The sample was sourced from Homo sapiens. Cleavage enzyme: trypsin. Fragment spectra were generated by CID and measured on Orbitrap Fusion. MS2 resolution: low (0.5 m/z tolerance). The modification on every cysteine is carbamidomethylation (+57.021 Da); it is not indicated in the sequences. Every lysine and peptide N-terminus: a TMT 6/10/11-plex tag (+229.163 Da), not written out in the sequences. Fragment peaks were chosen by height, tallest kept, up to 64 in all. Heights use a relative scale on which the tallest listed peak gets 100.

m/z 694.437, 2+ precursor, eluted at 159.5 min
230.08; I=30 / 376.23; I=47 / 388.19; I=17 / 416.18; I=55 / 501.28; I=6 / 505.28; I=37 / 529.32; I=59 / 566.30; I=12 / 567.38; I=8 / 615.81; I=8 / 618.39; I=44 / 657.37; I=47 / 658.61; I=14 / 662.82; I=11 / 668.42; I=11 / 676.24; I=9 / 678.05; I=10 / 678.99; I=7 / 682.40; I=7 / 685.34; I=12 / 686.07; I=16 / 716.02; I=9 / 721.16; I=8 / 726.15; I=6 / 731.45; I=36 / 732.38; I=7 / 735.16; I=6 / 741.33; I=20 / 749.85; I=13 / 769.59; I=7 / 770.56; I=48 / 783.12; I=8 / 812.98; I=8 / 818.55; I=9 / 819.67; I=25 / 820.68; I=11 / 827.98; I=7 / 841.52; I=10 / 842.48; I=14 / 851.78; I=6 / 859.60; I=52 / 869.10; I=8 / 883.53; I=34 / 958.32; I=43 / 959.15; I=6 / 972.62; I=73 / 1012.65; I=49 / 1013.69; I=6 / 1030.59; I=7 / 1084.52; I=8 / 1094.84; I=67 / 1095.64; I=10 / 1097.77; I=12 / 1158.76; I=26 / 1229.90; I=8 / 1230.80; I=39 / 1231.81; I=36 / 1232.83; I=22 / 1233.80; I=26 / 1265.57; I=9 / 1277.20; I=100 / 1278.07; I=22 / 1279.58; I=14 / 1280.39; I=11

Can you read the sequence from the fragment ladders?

Precursor (2+) at m/z 694.437: neutral mass 1386.859 Da.

For the y series, read from the C-terminus and start from water plus a proton (19.018):
y1 376.23: +357.21 = K(+229.16)
y2 505.28: +129.05 = E
y3 618.39: +113.11 = L/I
y4 731.45: +113.06 = L/I
y5 859.60: +128.15 = Q
y6 972.62: +113.02 = L/I
Mass difference, last y ion to MH+: 415.25 = W with the terminal +229.16

From a start of one proton (1.007), the b ions read from the N-terminal end:
b1 416.18: +415.17 = W with the terminal +229.16
b2 529.32: +113.14 = L/I
b3 657.37: +128.05 = Q
b4 770.56: +113.19 = L/I
b5 883.53: +112.97 = L/I
b6 1012.65: +129.12 = E
From the end of the b ladder to the whole peptide (MH+, less water): 357.21 = K(+229.16)

The matched peptide is WIQLLEK, calculated mass 1386.864 Da. The mass differences alone cannot distinguish L from I.

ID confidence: 99%
Peak assignments: y6+ 972.62, b2+ 529.32, b1+ 416.18, y5+ 859.60, b6+ 1012.65, b4+ 770.56, y1+ 376.23, b3+ 657.37, y3+ 618.39, y2+ 505.28, y4+ 731.45, b5+ 883.53, a1+ 388.19, y5-NH3+ 842.48, p-H2O++ 685.34, y5-H2O+ 841.52, y4+ isotope 732.38, a2+ 501.28, b6+ isotope 1013.69